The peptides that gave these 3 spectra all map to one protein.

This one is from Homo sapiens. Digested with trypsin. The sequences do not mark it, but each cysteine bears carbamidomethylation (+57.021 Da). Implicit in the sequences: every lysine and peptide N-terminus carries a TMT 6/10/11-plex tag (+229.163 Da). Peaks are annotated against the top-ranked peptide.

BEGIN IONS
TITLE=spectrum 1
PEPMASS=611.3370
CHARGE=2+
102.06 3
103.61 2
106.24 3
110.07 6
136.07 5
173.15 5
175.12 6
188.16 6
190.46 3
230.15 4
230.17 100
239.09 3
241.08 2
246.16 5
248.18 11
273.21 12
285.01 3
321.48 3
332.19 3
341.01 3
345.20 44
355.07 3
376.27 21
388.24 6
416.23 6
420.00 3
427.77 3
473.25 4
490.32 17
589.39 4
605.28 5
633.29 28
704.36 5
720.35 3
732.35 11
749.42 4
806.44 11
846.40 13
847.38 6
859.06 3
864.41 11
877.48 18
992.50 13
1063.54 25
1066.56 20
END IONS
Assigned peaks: [(376.27, "y1"), (490.32, "y2"), (589.39, "y3"), (749.42, "y4"), (806.44, "y5"), (877.48, "y6"), (345.20, "b1"), (416.23, "b2"), (473.25, "b3"), (633.29, "b4"), (732.35, "b5"), (846.40, "b6"), (388.24, "a2"), (704.36, "a5"), (230.17, "whole tag")]
Peptide call: DAGCVNK
Posterior probability: 0.99
Other candidates: none found

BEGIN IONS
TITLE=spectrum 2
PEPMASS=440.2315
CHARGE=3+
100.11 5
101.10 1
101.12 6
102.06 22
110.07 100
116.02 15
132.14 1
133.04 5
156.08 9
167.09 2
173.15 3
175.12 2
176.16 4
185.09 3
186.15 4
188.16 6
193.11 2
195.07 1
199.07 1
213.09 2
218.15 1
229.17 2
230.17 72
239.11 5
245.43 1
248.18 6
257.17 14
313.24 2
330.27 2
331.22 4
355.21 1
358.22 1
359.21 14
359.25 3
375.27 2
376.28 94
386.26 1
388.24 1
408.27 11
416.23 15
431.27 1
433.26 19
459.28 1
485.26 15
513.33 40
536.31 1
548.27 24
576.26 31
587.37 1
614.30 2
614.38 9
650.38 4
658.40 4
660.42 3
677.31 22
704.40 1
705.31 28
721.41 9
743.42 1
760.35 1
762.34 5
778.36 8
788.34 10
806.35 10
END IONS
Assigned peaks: [(376.28, "y1"), (513.33, "y2"), (257.17, "y2^2"), (614.38, "y3"), (743.42, "y4"), (359.21, "b1"), (416.23, "b2"), (576.26, "b3"), (705.31, "b4"), (806.35, "b5"), (359.25, "y1-NH3"), (788.34, "b5-H2O"), (331.22, "a1"), (388.24, "a2"), (548.27, "a3"), (677.31, "a4"), (778.36, "a5"), (239.11, "internal TH"), (102.06, "E immonium"), (110.07, "H immonium"), (133.04, "C(cam) immonium"), (230.17, "whole tag")]
Peptide call: EGCETHK
Posterior probability: 0.98
Other candidates: none found

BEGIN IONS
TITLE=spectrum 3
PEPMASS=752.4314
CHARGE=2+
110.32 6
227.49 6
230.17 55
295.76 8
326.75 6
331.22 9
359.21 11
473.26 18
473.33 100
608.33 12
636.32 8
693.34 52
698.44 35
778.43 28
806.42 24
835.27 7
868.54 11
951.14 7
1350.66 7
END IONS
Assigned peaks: [(473.33, "y2"), (698.44, "y4"), (868.54, "y6"), (359.21, "b1"), (473.26, "b2"), (636.32, "b3"), (693.34, "b4"), (806.42, "b5"), (331.22, "a1"), (608.33, "a3"), (778.43, "a5"), (230.17, "whole tag")]
Peptide call: ENYGLPQPK
Posterior probability: 0.99
Other candidates: none found

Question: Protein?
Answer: Mitotic checkpoint serine/threonine-protein kinase BUB1 (BUB1, O43683).

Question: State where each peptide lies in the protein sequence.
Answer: DAGCVNK (404-410), EGCETHK (425-431), ENYGLPQPK (536-544).

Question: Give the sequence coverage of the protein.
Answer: They account for 23 of the protein's 1085 residues (2%).